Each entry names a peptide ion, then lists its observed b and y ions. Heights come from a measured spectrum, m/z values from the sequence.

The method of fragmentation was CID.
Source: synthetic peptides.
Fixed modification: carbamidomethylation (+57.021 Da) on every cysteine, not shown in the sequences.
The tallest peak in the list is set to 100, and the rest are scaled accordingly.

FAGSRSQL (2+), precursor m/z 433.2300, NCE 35
-----
[132.102, 1] y1,
[219.113, 36] b2,
[260.160, 1] y2,
[276.134, 3] b3,
[324.177, 3] y6++,
[347.193, 2] y3,
[359.696, 11] y7++,
[363.166, 2] b4,
[367.683, 17] b7++,
[503.294, 3] y4,
[519.267, 8] b5,
[590.326, 5] y5,
[606.299, 2] b6,
[647.347, 100] y6,
[718.384, 18] y7,
[734.358, 7] b7
-----

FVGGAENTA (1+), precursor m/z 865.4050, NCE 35
-----
[305.146, 2] y3,
[361.187, 4] b4,
[432.224, 14] b5,
[434.188, 5] y4,
[505.225, 6] y5,
[561.267, 56] b6,
[562.247, 7] y6,
[619.268, 83] y7,
[675.310, 46] b7,
[718.337, 5] y8,
[776.357, 100] b8
-----

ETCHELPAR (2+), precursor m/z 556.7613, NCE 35
-----
[175.119, 14] y1,
[231.098, 2] b2,
[246.156, 5] y2,
[293.171, 4] y5++,
[329.118, 5] b5++,
[343.209, 100] y3,
[361.701, 17] y6++,
[391.128, 8] b3,
[434.187, 6] b7++,
[441.716, 45] y7++,
[456.293, 84] y4,
[469.705, 4] b8++,
[492.240, 44] y8++,
[528.187, 16] b4,
[585.336, 46] y5,
[657.230, 23] b5,
[722.394, 42] y6,
[770.314, 35] b6,
[867.367, 1] b7,
[882.425, 14] y7,
[938.404, 11] b8,
[983.473, 2] y8
-----

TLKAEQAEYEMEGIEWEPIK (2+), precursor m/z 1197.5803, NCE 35
-----
[357.250, 12] y3,
[414.271, 12] b4,
[486.292, 12] y4,
[543.314, 17] b5,
[671.372, 21] b6,
[672.372, 42] y5,
[742.409, 38] b7,
[762.358, 4] y12++,
[801.414, 46] y6,
[826.879, 4] y13++,
[861.898, 12] b15++,
[862.398, 4] y14++,
[871.452, 33] b8,
[914.498, 8] y7,
[926.427, 8] y15++,
[954.938, 29] b16++,
[971.520, 83] y8,
[990.948, 8] y16++,
[1019.459, 88] b17++,
[1026.467, 8] y17++,
[1034.515, 38] b9,
[1067.985, 12] b18++,
[1090.514, 92] y18++,
[1100.562, 54] y9,
[1124.528, 46] b19++,
[1147.057, 33] y19++,
[1163.558, 62] b10,
[1231.603, 54] y10,
[1294.598, 8] b11,
[1360.645, 46] y11,
[1423.641, 29] b12,
[1480.662, 8] b13,
[1523.709, 67] y12,
[1593.746, 33] b14,
[1652.751, 54] y13,
[1722.789, 29] b15,
[1723.788, 100] y14,
[1851.847, 21] y15,
[1908.868, 21] b16,
[1980.890, 21] y16
-----

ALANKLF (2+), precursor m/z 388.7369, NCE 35
-----
[166.086, 16] y1,
[185.128, 36] b2,
[256.166, 5] b3,
[261.158, 4] y4++,
[279.170, 1] y2,
[296.676, 2] y5++,
[306.197, 1] b6++,
[353.218, 13] y6++,
[370.208, 14] b4,
[407.265, 2] y3,
[498.303, 4] b5,
[521.308, 11] y4,
[592.345, 100] y5,
[611.388, 24] b6
-----

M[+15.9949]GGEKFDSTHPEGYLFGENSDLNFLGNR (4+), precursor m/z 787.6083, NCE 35
-----
[289.162, 2] y2,
[346.183, 15] y3,
[459.267, 19] y4,
[518.265, 2] y9++,
[575.286, 2] y10++,
[604.935, 1] b16+++,
[606.336, 15] y5,
[623.942, 4] b17+++,
[666.292, 1] b6,
[666.956, 4] b18+++,
[668.318, 2] y12++,
[695.291, 2] b13++,
[704.970, 5] b19+++,
[720.379, 23] y6,
[733.981, 35] b20+++,
[741.852, 2] y13++,
[760.694, 5] y20+++,
[772.323, 15] b21+++,
[776.822, 6] b14++,
[810.018, 4] b22+++,
[833.463, 41] y7,
[848.032, 8] b23+++,
[868.351, 2] b8,
[877.070, 2] y23+++,
[879.926, 2] y15++,
[897.055, 100] b24+++,
[906.898, 38] b16++,
[908.437, 17] y16++,
[919.768, 3] y24+++,
[934.750, 6] b25+++,
[935.409, 31] b17++,
[948.490, 13] y8,
[953.757, 9] b26+++,
[962.782, 1] y25+++,
[969.398, 2] b9,
[972.958, 1] y17++,
[981.790, 2] y26+++,
[991.771, 2] b27+++,
[999.931, 30] b18++,
[1000.797, 13] y27+++,
[1035.522, 3] y9,
[1056.952, 10] b19++,
[1100.468, 4] b20++,
[1106.457, 1] b10,
[1149.565, 5] y10,
[1157.981, 17] b21++,
[1214.524, 4] b22++,
[1271.545, 3] b23++,
[1345.079, 3] b24++
-----